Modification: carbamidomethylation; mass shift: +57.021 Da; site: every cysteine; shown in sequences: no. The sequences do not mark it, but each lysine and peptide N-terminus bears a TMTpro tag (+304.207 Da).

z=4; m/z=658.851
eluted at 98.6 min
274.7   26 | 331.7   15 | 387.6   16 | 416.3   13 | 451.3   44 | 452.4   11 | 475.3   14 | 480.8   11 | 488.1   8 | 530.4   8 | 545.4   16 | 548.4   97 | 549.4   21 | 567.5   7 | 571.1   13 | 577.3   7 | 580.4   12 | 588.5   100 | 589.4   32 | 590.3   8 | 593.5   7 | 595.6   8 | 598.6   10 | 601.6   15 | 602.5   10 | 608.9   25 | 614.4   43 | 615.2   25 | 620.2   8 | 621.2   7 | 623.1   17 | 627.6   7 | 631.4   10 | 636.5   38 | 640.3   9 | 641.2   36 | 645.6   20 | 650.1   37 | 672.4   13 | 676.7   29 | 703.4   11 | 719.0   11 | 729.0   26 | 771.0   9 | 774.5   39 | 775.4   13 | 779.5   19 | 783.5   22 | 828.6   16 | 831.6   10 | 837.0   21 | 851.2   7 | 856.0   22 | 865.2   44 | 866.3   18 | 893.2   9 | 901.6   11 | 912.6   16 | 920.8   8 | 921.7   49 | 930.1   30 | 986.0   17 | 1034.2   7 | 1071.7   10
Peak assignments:
mz,ion
451.3,y1
548.4,y2
274.7,y2²⁺
331.7,y3²⁺
672.4,y8²⁺
729.0,y9²⁺
779.5,y10²⁺
837.0,y11²⁺
901.6,y12²⁺
930.1,y13²⁺
475.3,b2
588.5,b3
774.5,b4
831.6,b5
645.6,b9²⁺
719.0,b10²⁺
783.5,b11²⁺
865.2,b12²⁺
921.7,b13²⁺
986.0,b14²⁺
530.4,y2-H2O
636.5,b9-H2O²⁺
912.6,b13-H2O²⁺
1034.2,b15-H2O²⁺
452.4,y1 iso1
549.4,y2 iso1
589.4,b3 iso1
775.4,b4 iso1
Peptide: GIIWGEDTLM(ox)EYLENPK - confident, 99%
PTMs: oxidation on M10; Chemical formula: C107[13C]14H188N22[15N]4O36S; Bonds covered: 15 of 16; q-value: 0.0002; Measured neutral mass: 2631.375 Da; Order not shown by the fragments: G1-I2

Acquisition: Sample organism: Homo sapiens. Recorded for this sample: material: retina (macular punch inferior to fovea); mixed in multiplex: post-mortem interval 12 h and 18 h, 7 donors; fraction: high pH fraction 27% acetonitrile. The protease used was trypsin. Instrument: Orbitrap Eclipse, CID. Low-resolution MS/MS; allow 0.5 m/z on fragment masses.